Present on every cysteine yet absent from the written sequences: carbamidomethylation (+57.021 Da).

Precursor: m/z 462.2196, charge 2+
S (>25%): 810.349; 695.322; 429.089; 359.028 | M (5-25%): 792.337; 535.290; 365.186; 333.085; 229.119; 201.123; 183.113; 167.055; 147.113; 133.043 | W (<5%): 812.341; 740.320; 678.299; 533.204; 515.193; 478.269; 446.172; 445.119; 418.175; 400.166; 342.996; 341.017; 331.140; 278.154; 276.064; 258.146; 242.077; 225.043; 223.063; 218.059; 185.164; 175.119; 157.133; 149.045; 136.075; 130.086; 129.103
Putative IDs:
* IDCGISMK - 99%
Modifications: only the fixed ones
Elemental formula: C37H66N10O13S2
Protein match: Voltage-dependent anion-selective channel-like isoform X1 (LOC113507651, A0A7E5WZN8)
Residues: 291-298
Organism: Trichoplusia ni
Precursor neutral mass: 922.425 Da
Stretches of unproven order: none
Matched peaks:
ion	m/z
y1	147.113
y2	278.154
y3	365.186
y4	478.269
y5	535.290
y6	695.322
y7	810.349
b2	229.119
b4	446.172
y1-H2O	129.103
y1-NH3	130.086
y6-NH3	678.299
y7-H2O	792.337
a2	201.123
a4	418.175
internal CG	218.059
internal GIS	258.146
internal DC	276.064
internal DCG	333.085
C(cam) immonium	133.043

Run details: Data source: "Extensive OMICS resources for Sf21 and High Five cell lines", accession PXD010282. The study covers Spodoptera frugiperda and Trichoplusia ni. Sample conditions: strain: High Five; material: cells; extract: tryptic peptides, high pH reversed-phase prefractionated; method: MaxQuant Andromeda peak list, HCD FTMS. Protease: trypsin. These are deconvoluted peaks, so an ion of higher charge, the precursor included, can appear at its 1+ m/z.